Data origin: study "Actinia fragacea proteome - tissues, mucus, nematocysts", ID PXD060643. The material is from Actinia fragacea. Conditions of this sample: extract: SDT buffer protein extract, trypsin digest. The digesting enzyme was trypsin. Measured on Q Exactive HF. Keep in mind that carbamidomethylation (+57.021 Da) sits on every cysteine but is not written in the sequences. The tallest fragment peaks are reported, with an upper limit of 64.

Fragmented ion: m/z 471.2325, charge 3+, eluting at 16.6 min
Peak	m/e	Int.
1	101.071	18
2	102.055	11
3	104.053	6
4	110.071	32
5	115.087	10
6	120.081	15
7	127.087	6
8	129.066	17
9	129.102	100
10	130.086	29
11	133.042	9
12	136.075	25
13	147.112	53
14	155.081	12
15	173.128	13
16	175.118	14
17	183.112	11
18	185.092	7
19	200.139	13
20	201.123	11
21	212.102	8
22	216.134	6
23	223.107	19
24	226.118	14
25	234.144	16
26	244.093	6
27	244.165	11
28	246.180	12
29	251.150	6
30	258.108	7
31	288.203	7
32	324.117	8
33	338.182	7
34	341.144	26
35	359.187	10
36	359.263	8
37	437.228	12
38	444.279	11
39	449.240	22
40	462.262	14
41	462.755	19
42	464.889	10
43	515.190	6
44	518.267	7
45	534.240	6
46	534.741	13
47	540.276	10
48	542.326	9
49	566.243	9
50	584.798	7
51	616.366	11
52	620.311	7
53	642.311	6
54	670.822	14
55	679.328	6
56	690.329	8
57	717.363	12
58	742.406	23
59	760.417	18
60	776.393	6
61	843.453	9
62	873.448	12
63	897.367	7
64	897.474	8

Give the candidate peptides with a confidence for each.
AGDDGVHGASTPLSK
P(correct): 98%

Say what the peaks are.
101.071 a2
110.071 immonium H
129.066 b2
129.102 y1-H2O
130.086 y1-NH3
147.112 y1
216.134 y2-H2O
234.144 y2
244.093 b3
444.279 y4
449.240 y9++
584.798 y12++
642.311 y13++
670.822 y14++
742.406 y8-H2O
760.417 y8
897.474 y9

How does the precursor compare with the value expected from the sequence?
The m/z calculates to 471.2319, so the error is +1.2 ppm.

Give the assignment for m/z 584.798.
At m/z 584.798: y12++, corresponding to the last 12 residues (DGVHGASTPLSK), charge 2+.

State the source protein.
Ragulator complex protein LAMTOR1 (LOC116292594, A0A6P8HHC1, Actinia tenebrosa), residues 38 to 52.